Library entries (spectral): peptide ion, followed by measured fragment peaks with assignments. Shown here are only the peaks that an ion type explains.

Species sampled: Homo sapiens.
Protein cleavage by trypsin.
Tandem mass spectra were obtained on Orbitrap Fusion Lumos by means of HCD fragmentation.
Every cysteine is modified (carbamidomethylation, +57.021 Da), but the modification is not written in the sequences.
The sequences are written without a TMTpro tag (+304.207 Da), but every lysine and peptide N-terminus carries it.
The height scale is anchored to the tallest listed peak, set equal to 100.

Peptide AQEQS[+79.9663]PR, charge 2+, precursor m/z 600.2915
(830.43,11) "b5-H3PO4", (761.41,5) "b4", (726.35,2) "y6-H3PO4",
(633.35,14) "b3", (605.36,5) "a3", (504.31,14) "b2",
(476.32,2) "a2", (469.25,12) "y4-H3PO4", (376.25,19) "b1",
(348.26,11) "a1", (341.19,5) "y3-H3PO4", (305.21,5) "whole tag",
(272.17,100) "y2", (255.15,13) "y2-NH3", (254.16,4) "y2-H2O",
(175.12,29) "y1", (158.09,4) "y1-NH3", (112.09,4) "R-NH3 immonium"
Match confidence: high

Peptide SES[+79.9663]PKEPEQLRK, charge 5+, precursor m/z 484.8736
(624.86,5) "b6-H3PO4++", (624.35,4) "internal PEQLR", (609.32,3) "b5++",
(606.09,33) "prec++++ isotope", (605.84,36) "prec++++", (602.35,21) "y7++",
(593.35,15) "y7-H2O++", (590.31,19) "b3-H3PO4", (560.34,18) "b5-H3PO4++",
(546.01,6) "y8+++", (537.83,100) "y6++", (529.32,5) "y6-NH3++",
(521.29,5) "b2", (493.29,5) "a2", (489.31,17) "y5++",
(451.32,10) "y1", (424.79,11) "y4++", (392.25,39) "b1",
(364.25,5) "a1", (360.76,3) "y3++", (358.89,10) "y6+++",
(355.16,8) "internal PEQ", (305.21,72) "whole tag", (304.21,5) "y2++"
Match confidence: high

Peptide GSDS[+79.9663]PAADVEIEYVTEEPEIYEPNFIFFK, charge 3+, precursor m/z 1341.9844
(1313.56,15) "b10", (1216.70,27) "y7", (1215.58,18) "b10-H3PO4",
(1184.51,10) "b9", (1086.54,11) "b9-H3PO4", (1085.45,39) "b8",
(987.47,35) "b8-H3PO4", (970.42,28) "b7", (899.38,26) "b6",
(872.44,14) "b7-H3PO4", (858.54,14) "y4", (801.41,13) "b6-H3PO4",
(745.46,49) "y3", (731.29,14) "b4", (730.37,8) "b5-H3PO4",
(633.32,100) "b4-H3PO4", (598.39,45) "y2", (564.29,36) "b3",
(472.26,9) "internal PNFI", (451.32,49) "y1", (449.27,9) "b2",
(362.24,10) "b1", (359.17,46) "internal PNF", (344.15,13) "internal DVE",
(340.19,31) "internal PEI", (305.21,13) "whole tag", (293.11,17) "internal EY",
(265.12,11) "internal EY-CO", (243.13,17) "internal EI", (231.10,13) "internal TE",
(229.12,12) "internal VE", (227.10,77) "internal EP", (215.14,12) "internal EI-CO",
(215.10,11) "internal DV", (212.10,39) "internal PN", (209.09,8) "internal EP-H2O",
(203.10,9) "internal TE-CO", (199.11,23) "internal EP-CO", (187.11,14) "internal DV-CO",
(136.08,31) "Y immonium"
Match confidence: high